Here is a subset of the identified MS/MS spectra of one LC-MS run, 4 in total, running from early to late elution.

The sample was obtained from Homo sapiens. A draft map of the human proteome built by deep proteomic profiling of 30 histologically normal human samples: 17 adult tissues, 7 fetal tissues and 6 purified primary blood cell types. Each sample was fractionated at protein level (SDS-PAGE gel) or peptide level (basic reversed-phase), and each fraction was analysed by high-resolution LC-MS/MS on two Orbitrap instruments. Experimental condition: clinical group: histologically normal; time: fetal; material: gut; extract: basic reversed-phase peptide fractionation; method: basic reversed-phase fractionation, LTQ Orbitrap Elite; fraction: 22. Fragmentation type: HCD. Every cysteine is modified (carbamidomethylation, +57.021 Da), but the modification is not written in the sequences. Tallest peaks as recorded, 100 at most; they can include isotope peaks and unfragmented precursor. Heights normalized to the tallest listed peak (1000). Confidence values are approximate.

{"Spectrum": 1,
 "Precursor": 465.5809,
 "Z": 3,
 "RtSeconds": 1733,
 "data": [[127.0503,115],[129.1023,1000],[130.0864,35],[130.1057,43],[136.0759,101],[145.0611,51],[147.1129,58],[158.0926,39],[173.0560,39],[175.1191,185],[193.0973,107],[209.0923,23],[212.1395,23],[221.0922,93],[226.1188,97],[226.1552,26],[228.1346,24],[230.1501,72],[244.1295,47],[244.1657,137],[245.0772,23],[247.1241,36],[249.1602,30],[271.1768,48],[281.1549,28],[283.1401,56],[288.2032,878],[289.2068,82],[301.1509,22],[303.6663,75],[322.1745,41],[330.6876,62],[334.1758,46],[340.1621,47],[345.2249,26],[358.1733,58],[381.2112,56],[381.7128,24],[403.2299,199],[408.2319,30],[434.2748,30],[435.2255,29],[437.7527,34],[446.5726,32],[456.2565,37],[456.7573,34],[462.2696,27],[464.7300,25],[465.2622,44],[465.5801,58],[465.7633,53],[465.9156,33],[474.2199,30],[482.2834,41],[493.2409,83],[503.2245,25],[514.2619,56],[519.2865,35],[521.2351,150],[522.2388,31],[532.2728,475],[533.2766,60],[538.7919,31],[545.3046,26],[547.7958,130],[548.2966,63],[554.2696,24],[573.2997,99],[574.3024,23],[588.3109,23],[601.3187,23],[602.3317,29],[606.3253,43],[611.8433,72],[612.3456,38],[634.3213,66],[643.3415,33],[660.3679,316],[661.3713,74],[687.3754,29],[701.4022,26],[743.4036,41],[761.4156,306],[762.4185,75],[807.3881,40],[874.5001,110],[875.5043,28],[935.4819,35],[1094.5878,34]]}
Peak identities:
136.0759,immonium Y
145.0611,a2
158.0926,y1-NH3
173.0560,b2
175.1191,y1
193.0973,internal GY-CO
212.1395,internal TK-H2O
221.0922,internal GY
230.1501,internal TK
244.1295,internal DK
245.0772,internal ED
271.1768,y2-NH3
283.1401,b3-H2O
288.2032,y2
289.2068,y2 13C
301.1509,b3
322.1745,y5-NH3^2
330.6876,y5^2
334.1758,internal GYL
340.1621,b4-H2O
358.1733,b4
381.2112,y6^2
381.7128,y6^2 13C
403.2299,y3
408.2319,y10^3
435.2255,internal GYLT
437.7527,y7^2
446.5726,y11^3
462.2696,internal KGYL
465.5801,precursor^3
465.9156,precursor^3 13C
474.2199,internal TKED
493.2409,a5
503.2245,b5-H2O
514.2619,y4-H2O
519.2865,y8^2
521.2351,b5
522.2388,b5 13C
532.2728,y4
533.2766,y4 13C
538.7919,y9-H2O^2
547.7958,y9^2
548.2966,y9^2 13C
554.2696,b10^2
606.3253,a6
611.8433,y10^2
612.3456,y10^2 13C
634.3213,b6
643.3415,y5-NH3
660.3679,y5
661.3713,y5 13C
743.4036,y6-H2O
761.4156,y6
762.4185,y6 13C
874.5001,y7
875.5043,y7 13C
1094.5878,y9
Candidate peptides:
#1 GDKGYLTKEDLR 99%

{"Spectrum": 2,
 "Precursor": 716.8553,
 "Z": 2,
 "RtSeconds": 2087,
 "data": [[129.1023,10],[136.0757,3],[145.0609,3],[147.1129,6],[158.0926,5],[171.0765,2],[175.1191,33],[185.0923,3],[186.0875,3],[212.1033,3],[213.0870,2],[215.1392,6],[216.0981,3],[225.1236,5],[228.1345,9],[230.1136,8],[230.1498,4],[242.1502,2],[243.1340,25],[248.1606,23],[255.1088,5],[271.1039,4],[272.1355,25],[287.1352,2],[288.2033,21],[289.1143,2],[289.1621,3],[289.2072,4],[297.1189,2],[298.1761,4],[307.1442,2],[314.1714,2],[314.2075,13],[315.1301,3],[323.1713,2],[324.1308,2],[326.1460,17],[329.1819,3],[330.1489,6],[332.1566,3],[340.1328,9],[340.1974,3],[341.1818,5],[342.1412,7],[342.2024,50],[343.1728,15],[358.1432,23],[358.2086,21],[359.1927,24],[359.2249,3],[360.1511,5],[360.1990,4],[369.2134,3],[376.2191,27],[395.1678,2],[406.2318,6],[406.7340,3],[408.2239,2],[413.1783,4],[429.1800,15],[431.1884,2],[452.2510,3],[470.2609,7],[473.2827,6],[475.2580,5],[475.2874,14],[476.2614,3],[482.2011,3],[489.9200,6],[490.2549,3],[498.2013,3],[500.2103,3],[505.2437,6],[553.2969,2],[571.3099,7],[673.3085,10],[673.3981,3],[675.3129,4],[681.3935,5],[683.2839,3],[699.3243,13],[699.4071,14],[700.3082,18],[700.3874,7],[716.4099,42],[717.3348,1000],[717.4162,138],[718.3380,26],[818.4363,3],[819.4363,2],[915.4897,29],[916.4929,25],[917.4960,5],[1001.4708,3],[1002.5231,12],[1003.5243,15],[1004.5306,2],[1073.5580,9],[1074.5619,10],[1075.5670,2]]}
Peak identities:
145.0609,b2
158.0926,y1-NH3
175.1191,y1
271.1039,b4-H2O
288.2033,y2
289.1143,b4
289.2072,y2 13C
332.1566,a5
342.1412,b5-H2O
360.1511,b5
413.1783,b6-H2O
431.1884,b6
500.2103,b7-H2O
818.4363,y8
819.4363,y8 13C
915.4897,y9
916.4929,y9 13C
917.4960,y9 13C2
1002.5231,y10
1003.5243,y10 13C
1004.5306,y10 13C2
1073.5580,y11
1074.5619,y11 13C
1075.5670,y11 13C2
Candidate peptides:
#1 SGSGAASPTGSAVDIR 99%

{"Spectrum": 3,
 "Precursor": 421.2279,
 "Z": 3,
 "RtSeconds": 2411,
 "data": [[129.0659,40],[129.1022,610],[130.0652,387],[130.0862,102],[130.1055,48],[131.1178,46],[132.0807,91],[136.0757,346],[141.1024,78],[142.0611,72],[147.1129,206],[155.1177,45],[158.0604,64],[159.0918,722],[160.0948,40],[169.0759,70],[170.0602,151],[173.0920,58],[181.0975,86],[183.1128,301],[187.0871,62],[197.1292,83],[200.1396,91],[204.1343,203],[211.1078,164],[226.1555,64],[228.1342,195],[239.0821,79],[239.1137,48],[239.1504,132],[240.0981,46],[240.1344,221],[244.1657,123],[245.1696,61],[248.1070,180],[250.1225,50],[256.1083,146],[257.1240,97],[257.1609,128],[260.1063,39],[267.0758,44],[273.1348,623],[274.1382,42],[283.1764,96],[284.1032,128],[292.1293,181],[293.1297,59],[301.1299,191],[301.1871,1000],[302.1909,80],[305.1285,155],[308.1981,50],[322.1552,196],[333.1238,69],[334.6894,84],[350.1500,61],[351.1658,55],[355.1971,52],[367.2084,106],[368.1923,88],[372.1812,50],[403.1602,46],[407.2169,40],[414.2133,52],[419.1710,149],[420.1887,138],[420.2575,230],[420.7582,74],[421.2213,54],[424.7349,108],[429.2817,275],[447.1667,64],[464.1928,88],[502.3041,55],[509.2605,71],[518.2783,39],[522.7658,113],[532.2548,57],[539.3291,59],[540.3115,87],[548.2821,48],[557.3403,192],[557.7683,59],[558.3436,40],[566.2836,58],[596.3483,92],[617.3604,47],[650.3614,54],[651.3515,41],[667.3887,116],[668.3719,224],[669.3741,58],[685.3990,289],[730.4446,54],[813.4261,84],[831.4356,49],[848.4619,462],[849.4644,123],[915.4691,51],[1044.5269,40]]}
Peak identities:
129.1022,a1
130.0862,y1-NH3
130.1055,a1 13C
136.0757,immonium Y
147.1129,y1
159.0918,immonium W
160.0948,immonium W 13C
200.1396,a2
204.1343,y2
226.1555,internal KP
228.1342,b2
257.1240,internal QQ
257.1609,internal QK
283.1764,y3-H2O
292.1293,internal YQ
293.1297,internal YQ 13C
301.1871,y3
302.1909,y3 13C
322.1552,internal WY-CO
334.6894,y6-NH3^2
350.1500,internal WY
414.2133,b3
420.1887,internal YQQ
424.7349,y7^2
429.2817,y4
509.2605,y8-NH3^2
540.3115,y5-NH3
548.2821,internal YQQK
557.3403,y5
558.3436,y5 13C
668.3719,y6-NH3
669.3741,y6-NH3 13C
685.3990,y6
831.4356,y7-NH3
848.4619,y7
849.4644,y7 13C
Candidate peptides:
#1 [Carbamyl]-LAWYQQKPGK 99%

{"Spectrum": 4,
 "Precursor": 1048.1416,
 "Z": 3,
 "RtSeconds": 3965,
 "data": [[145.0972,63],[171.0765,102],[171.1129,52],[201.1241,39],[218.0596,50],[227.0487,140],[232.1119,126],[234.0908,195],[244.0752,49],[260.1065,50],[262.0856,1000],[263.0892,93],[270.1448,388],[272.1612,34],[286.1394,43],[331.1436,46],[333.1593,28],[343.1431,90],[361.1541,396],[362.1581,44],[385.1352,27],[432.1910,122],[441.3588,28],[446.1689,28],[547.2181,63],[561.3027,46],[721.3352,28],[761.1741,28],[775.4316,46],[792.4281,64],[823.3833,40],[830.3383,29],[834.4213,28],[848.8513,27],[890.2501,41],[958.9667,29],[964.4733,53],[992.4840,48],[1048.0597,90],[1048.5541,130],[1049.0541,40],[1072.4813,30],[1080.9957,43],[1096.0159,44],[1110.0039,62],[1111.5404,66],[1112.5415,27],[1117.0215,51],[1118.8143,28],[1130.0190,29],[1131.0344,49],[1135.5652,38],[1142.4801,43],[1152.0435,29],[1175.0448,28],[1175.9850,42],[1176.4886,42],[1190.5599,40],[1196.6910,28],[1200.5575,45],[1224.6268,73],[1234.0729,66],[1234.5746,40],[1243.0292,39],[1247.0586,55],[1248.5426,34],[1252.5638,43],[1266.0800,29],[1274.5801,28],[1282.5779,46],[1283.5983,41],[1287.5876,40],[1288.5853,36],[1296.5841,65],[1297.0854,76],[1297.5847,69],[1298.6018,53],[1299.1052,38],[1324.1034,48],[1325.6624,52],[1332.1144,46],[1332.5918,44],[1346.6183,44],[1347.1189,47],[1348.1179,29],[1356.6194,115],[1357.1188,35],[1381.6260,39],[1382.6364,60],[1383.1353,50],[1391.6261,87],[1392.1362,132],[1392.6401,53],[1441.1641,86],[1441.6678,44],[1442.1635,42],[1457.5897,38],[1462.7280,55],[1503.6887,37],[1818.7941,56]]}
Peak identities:
171.1129,internal VA
201.1241,internal SL
232.1119,internal CV-CO
234.0908,a2
244.0752,b2-H2O
260.1065,internal CV
262.0856,b2
263.0892,b2 13C
272.1612,y3-H2O
286.1394,internal VAD
331.1436,internal CVA
333.1593,a3
343.1431,b3-H2O
361.1541,b3
362.1581,b3 13C
432.1910,b4
446.1689,internal CVAD
547.2181,b5
792.4281,y7
964.4733,y9
1111.5404,y10
1112.5415,y10 13C
1175.9850,b21^2
1176.4886,b21^2 13C
1190.5599,y21^2
1224.6268,y11
1234.0729,y22^2
1234.5746,y22^2 13C
1287.5876,b23-H2O^2
1296.5841,b23^2
1297.0854,b23^2 13C
1297.5847,b23^2 13C2
1325.6624,y12
1382.6364,y25-H2O^2
1383.1353,y25-H2O^2 13C
1391.6261,y25^2
1392.1362,y25^2 13C
1392.6401,y25^2 13C2
1441.1641,y26^2
1441.6678,y26^2 13C
1442.1635,y26^2 13C2
1462.7280,y13
1503.6887,b27-NH3^2
Candidate peptides:
#1 TCVADESAENCDKSLHTLFGDKLCTVAT 90%